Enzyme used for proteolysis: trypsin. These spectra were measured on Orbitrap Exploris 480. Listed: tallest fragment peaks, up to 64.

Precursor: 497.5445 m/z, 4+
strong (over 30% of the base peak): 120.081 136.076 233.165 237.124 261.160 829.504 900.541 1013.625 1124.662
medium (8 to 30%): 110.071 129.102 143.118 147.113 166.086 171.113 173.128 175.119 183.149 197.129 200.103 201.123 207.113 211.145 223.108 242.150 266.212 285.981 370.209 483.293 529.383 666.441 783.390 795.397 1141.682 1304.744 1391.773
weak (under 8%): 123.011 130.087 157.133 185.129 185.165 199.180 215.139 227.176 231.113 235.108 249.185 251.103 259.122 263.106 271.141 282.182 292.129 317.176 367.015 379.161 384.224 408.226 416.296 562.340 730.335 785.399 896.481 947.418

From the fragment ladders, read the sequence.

The neutral mass calculated from the precursor m/z 497.5445 and charge 4+ is 1986.149 Da.

y ions read from the C-terminal end; the starting point is water plus a proton (19.018):
y1 175.119: +156.101 = R
y3 416.296: +241.177 = a gap that fits K + L/I (order open)
y4 529.383: +113.087 = L/I
y5 666.441: +137.058 = H
y6 829.504: +163.063 = Y
y7 900.541: +71.037 = A
y8 1013.625: +113.084 = L/I
y9 1141.682: +128.057 = Q
y10 1304.744: +163.062 = Y
y11 1391.773: +87.029 = S
Last y ion to MH+: 595.38 = a gap of unknown composition

Here is the b series, read from the N-terminus and starting from a proton (1.007):
b2 171.113: +170.106 = a gap that fits A + V, or G + L/I (order open)
b3 242.150: +71.037 = A
b4 370.209: +128.059 = Q
b5 483.293: +113.084 = L/I

From b 483.293, y 1391.773 and the neutral mass: 113.10 = L/I

That gives {170.106}AQLLSYQLAYHL{241.177}R; these steps do not settle the rest. Any L could be I.

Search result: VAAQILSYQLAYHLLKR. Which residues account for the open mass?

VA accounts for the 170.106 gap (calc. 170.106).
LK accounts for the 241.177 gap (calc. 241.179).
Whole peptide: calculated 1986.141 Da, measured 1986.149.

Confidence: 0.99
Labelled peaks: {"900.541": "y7", "1013.625": "y8", "1124.662": "y9-NH3", "136.076": "Imm-Y", "829.504": "y6", "666.441": "y5", "1391.773": "y11", "175.119": "y1", "1141.682": "y9", "223.108": "int(SY-CO)", "370.209": "b4", "529.383": "y4", "171.113": "b2", "1304.744": "y10", "173.128": "int(LS-CO)", "201.123": "int(LS)", "483.293": "b5", "110.071": "Imm-H", "143.118": "a2", "200.103": "int(AQ)", "242.150": "b3", "207.113": "int(AY-CO)", "416.296": "y3", "271.141": "int(AAQ)", "157.133": "int(LA-CO)", "199.180": "int(IL-CO)", "379.161": "int(SYQ)", "235.108": "int(AY)", "185.129": "int(LA)", "384.224": "int(AAQI)", "251.103": "int(SY)", "227.176": "int(IL)", "292.129": "int(YQ)"}